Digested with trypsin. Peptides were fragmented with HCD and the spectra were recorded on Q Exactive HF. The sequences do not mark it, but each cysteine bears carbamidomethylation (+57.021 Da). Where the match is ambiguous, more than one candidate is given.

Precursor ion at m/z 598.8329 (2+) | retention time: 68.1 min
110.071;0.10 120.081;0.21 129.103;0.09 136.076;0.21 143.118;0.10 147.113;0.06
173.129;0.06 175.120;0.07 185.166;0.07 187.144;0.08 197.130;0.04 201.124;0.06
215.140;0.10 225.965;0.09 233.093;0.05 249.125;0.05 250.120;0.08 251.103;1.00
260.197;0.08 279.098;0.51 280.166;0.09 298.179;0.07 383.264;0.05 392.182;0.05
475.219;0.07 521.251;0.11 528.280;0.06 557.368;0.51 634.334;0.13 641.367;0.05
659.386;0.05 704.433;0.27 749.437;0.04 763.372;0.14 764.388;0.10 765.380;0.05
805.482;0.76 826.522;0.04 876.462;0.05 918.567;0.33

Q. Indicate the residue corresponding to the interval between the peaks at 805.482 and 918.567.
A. A residue mass of 113.084, that of leucine or isoleucine (L/I), matches the observed gap of 113.085.

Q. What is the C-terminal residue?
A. Residue: lysine (K).

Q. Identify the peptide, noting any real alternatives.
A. N[+0.9840]YITFPSILK
ID confidence: confident, 98%
Alternatives: none

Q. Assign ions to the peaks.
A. 251.103 = a(2); 805.482 = y(7); 557.368 = y(5); 279.098 = b(2); 918.567 = y(8); 704.433 = y(6); 136.076 = imm. Y; 120.081 = imm. F; 215.140 = int(IT); 129.103 = y(1)-H2O; 280.166 = int(PSI-H2O); 187.144 = int(IT-CO); 260.197 = y(2); 475.219 = b(4)-H2O; 298.179 = int(PSI); 147.113 = y(1); 201.124 = int(SI); 173.129 = int(SI-CO); 249.125 = int(TF); 392.182 = b(3); 197.130 = int(IT-H2O)